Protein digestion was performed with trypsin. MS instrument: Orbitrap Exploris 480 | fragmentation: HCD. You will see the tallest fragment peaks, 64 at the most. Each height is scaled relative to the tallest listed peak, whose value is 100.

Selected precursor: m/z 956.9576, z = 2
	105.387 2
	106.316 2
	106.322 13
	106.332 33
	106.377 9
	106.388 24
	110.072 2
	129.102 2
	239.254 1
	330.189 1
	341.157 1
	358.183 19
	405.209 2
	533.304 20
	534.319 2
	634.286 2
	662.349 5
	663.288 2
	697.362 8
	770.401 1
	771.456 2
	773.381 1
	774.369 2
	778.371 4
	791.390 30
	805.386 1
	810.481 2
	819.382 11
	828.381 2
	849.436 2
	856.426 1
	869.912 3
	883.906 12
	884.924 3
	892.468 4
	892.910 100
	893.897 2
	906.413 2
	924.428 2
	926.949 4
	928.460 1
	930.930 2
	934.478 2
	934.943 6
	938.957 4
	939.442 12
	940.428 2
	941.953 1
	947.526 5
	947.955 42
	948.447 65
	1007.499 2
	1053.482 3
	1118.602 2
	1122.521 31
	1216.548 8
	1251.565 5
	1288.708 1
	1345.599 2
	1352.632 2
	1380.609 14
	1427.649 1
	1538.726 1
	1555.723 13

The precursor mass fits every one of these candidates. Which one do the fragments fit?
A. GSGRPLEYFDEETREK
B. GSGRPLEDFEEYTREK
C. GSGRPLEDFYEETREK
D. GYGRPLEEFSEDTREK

GSGRPLEYFDEETREK (A).

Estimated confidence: 0.99
Assignments: y_1-H2O 129.102; a_4 330.189; b_4-NH3 341.157; b_4 358.183; y_4 533.304; y_5 662.349; b_7 697.362; y_6-H2O 773.381; y_6-NH3 774.369; y_12^2 778.371; y_6 791.390; b_14^2 819.382; y_13^2 856.426; b_15^2 883.906; y_14^2 884.924; y_7 906.413; y_15^2 928.460; precursor-H2O^2 947.955; precursor-NH3^2 948.447; b_9 1007.499; y_8 1053.482; b_10 1122.521; y_9 1216.548; b_11 1251.565; y_10 1345.599; b_12 1380.609; y_12-NH3 1538.726; y_12 1555.723